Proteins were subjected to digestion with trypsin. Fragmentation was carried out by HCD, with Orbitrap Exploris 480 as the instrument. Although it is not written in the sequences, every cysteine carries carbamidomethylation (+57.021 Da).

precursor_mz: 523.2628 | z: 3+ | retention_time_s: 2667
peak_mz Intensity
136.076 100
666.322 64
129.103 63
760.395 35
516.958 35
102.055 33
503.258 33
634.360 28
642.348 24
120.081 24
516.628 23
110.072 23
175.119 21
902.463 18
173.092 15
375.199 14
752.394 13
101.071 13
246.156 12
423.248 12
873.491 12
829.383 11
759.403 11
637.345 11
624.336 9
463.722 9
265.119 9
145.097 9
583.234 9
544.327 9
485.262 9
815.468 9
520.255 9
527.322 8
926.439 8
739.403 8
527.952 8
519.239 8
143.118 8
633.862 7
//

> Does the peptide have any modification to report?
No modification to report.

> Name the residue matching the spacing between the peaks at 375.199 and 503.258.
The gap amounts to 128.059; the matching residue is glutamine (Q) at residue mass 128.059.

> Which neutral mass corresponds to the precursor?
1566.767 Da; that is (m/z − 1.00728) times 3.

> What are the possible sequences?
AKEVVDPYYQEAR 98%

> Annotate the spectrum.
136.08 imm(Y); 666.32 y5; 102.06 imm(E); 503.26 y4; 642.35 b6; 175.12 y1; 902.46 b8; 375.20 y3; 101.07 imm(Q); 246.16 y2; 829.38 y6; 624.34 b6-H2O; 463.72 y7 2+; 527.32 b5; 926.44 y7; 739.40 b7

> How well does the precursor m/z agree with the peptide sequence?
m/z (calc) = 523.2632; error = -0.8 ppm.

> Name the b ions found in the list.
b5, b6, b7 and b8.